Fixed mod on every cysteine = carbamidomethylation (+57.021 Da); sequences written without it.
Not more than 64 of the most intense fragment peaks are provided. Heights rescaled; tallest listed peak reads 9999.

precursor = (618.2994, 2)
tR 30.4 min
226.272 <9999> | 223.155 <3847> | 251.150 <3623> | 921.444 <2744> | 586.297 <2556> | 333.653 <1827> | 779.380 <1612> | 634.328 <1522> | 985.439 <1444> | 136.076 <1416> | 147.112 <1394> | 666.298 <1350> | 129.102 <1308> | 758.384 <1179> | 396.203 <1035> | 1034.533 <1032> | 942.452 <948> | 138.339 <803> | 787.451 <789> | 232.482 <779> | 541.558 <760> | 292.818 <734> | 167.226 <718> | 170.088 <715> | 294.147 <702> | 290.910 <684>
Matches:
1. HLYHDLYM(ox)K (almost certain)
PTMs: oxidation on M8
Molecular formula: C57H82N14O15S
Mass error: +3.0 ppm
Share of listed intensity explained: 62%
Bond coverage: 5 of 8
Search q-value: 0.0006
From protein: Ribosomal protein L19 (CHLRE_02g075700v5, A8IA18)
Residues: 118-126
Taxon: Chlamydomonas reinhardtii
Order not fixed by the main ion series: H1-L2, Y3-D5
Matched peaks: y1-18 at 129.102, imm(Y) at 136.076, y1 at 147.112, a2 at 223.155, b2 at 251.150, y2 at 294.147, b5^2 at 333.653, b3-18 at 396.203, precursor-64^2 at 586.297, b5 at 666.298, y6-64 at 758.384, b6 at 779.380, y7-64 at 921.444, b7 at 942.452, y7 at 985.439, y8-64 at 1034.533

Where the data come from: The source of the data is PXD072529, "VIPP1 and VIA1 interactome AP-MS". Organisms in this study: Synechocystis sp. PCC 6803 and Chlamydomonas reinhardtii. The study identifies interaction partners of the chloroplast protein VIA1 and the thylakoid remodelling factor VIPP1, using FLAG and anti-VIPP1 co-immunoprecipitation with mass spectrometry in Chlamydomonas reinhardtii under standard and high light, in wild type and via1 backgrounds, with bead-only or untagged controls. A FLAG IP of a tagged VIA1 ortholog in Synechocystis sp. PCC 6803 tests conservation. Recorded for this sample: extract: co-immunoprecipitation eluate, in-gel trypsin digest. Digestion enzyme: trypsin. Fragmentation type: HCD.